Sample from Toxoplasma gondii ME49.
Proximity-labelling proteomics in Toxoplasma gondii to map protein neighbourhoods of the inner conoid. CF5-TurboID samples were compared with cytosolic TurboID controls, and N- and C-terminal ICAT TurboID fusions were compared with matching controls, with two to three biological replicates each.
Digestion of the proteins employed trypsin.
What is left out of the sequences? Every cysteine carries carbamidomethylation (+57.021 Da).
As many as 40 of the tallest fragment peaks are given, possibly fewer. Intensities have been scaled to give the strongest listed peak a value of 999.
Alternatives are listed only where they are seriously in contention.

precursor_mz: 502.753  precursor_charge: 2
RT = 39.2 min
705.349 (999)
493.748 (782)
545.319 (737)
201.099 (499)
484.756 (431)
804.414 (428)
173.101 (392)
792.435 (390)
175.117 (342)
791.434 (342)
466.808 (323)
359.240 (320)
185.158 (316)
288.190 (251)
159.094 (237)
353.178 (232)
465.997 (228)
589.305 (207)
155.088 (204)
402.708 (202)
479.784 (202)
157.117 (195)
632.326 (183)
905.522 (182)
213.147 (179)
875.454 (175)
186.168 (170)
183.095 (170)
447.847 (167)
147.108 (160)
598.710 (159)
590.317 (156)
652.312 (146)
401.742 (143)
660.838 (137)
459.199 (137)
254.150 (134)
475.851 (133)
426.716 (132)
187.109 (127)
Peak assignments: 175.117 = y1, 359.240 = y3, 545.319 = y4, 705.349 = y5, 353.178 = y5 2+, 804.414 = y6, 402.708 = y6 2+, 875.454 = y7, 493.748 = prec-H2O 2+
Potential peptides:
  EAVCWAIR | confident, 99%
Mods: only the fixed ones | Molecular formula: C44H69N13O12S | Calculated mass: 1003.4909 Da | Bond coverage: 6 of 7 | Protein match: Protein phosphatase methylesterase 1 (TGME49_262140, S8F1L7) | Location: 295-302 | Organism: Toxoplasma gondii | Order not fixed by the main ion series: A6-I7